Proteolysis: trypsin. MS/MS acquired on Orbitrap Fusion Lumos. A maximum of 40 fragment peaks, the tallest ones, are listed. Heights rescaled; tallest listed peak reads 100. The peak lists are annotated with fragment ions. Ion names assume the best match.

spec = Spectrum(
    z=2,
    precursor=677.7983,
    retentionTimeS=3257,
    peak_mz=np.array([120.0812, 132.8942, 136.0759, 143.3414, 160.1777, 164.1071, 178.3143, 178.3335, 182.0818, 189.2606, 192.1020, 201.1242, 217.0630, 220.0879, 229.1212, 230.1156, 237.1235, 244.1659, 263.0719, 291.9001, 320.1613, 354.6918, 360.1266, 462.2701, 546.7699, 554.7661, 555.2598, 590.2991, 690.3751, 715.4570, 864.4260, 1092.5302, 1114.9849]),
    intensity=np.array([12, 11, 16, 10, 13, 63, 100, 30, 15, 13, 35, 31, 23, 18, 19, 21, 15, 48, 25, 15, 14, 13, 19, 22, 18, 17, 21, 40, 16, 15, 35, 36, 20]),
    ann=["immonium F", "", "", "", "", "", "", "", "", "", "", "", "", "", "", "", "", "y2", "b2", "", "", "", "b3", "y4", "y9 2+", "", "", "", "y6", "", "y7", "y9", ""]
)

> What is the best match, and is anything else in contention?
M(ox)DPMC(pam)LDAFPK
Match confidence: secure

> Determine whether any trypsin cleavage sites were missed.
Count: 0.